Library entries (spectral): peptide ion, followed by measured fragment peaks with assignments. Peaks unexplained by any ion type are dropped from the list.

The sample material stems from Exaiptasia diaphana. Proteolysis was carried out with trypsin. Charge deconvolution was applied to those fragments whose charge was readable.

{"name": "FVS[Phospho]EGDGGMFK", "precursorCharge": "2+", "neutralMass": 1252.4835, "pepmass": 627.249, "mz": [120.08,129.10,130.09,147.11,219.15,247.14,294.18,316.17,414.14,425.22,445.21,482.24,539.27,617.26,654.29,711.31,731.30,822.35,840.36,862.34,909.38,989.35,1007.35,1008.45], "intensity": [438,61,27,86,761,212,105,61,54,28,54,20,183,29,69,348,17,28,137,52,999,11,439,576], "annotation": ["immonium F","y1-H2O","y1-NH3","y1","a2","b2","y2","b3-H3PO4","b3","y3","b4-H3PO4","y4","y5","b6-H3PO4","y6","y7","b8-H3PO4","y8-H2O","y8","b9-H3PO4","y9-H3PO4","y9-H2O","y9","y10-H3PO4"]}
Assignment confidence: 99%

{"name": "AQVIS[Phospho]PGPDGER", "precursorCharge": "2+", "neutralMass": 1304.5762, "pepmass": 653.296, "mz": [175.12,183.08,200.10,213.16,299.17,361.18,398.68,481.28,553.75,573.26,630.29,727.34,796.36,876.33,894.34,909.44,1007.42,1008.51,1106.49], "intensity": [91,177,999,33,603,132,125,60,42,72,220,928,347,44,247,958,155,726,234], "annotation": ["y1","b2-NH3","b2","internal-VI","b3","y3","y8-H3PO4^2","b5-H3PO4","y10^2","y5","y6","y7","y8-H3PO4","y8-H2O","y8","y9-H3PO4","y9","y10-H3PO4","y10"]}
Assignment confidence: 99%